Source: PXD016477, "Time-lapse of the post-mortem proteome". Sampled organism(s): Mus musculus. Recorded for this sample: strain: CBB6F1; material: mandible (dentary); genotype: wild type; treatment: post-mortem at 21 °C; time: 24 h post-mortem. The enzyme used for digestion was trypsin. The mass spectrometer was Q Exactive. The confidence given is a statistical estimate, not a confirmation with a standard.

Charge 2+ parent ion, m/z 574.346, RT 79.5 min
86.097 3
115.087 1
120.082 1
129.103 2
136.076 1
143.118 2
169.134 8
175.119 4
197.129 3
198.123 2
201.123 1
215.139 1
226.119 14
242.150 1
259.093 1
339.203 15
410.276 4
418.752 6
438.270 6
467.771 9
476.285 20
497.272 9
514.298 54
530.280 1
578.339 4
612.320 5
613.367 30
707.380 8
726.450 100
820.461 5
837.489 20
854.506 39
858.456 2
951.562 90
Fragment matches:
ion	m/z
y(1)	175.119
y(4)	514.298
y(5)	613.367
y(6)	726.450
y(7)	854.506
y(8)	951.562
y(8)^2	476.285
b(2)	197.129
y(4)-NH3	497.272
y(7)-NH3	837.489
y(7)-H2O^2	418.752
y(8)-NH3^2	467.771
a(2)	169.134
int PQ-CO	198.123
int PQ	226.119
int QL	242.150
int PQL	339.203
int VPQL	438.270
imm(L/I)	86.097
Match: PVPQLVPLER (confidence 0.99)
Modified residues: none
Elemental formula: C53H90N14O14
Calculated mass: 1146.6761 Da
Intensity explained: 91%
Bonds covered: 6 of 9
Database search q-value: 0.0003
From protein: Dentin sialophosphoprotein (Dspp, P97399)
Residues: 19-28
Organism: Mus musculus
Precursor neutral mass: 1146.677 Da
Cleavage: one end was not made by the enzyme
Order not fixed by the main ion series: P1-V2, P7-E9